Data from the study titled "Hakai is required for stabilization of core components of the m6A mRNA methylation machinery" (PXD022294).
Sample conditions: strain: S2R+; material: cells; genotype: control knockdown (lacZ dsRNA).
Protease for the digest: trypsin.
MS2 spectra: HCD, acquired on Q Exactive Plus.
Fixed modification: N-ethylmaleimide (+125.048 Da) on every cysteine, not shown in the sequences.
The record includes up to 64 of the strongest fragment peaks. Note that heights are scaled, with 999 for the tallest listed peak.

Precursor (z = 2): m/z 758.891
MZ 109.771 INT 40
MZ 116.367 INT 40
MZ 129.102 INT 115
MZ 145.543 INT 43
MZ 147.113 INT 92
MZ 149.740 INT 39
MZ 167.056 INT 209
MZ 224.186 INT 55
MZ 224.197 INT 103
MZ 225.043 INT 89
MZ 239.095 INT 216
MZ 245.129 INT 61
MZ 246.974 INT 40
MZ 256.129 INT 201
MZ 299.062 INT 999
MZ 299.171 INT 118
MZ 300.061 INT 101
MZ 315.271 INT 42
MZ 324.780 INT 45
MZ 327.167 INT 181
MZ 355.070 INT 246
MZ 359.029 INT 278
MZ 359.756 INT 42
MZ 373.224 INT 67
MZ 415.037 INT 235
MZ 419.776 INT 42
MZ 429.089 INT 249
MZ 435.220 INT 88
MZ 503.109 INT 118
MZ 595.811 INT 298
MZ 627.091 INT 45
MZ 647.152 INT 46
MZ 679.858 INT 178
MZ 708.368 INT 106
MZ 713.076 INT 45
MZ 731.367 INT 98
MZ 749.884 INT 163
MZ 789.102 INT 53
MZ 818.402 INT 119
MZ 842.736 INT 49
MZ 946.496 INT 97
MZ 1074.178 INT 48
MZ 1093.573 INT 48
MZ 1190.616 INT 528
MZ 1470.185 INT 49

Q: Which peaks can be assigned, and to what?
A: y1 = 147.113 | y5 = 435.220 | y8 = 731.367 | y9 = 818.402 | y10 = 946.496 | y11 = 1093.573 | y12 = 1190.616 | y12^2 = 595.811 | y14^2 = 679.858 | y15^2 = 708.368 | b3 = 256.129 | b4 = 327.167 | y1-18 = 129.102 | a4 = 299.171 | parent-18^2 = 749.884 | int PFK = 373.224

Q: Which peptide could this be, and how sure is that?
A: TGPAPFKSPAQSGGSK
Confidence in the match: high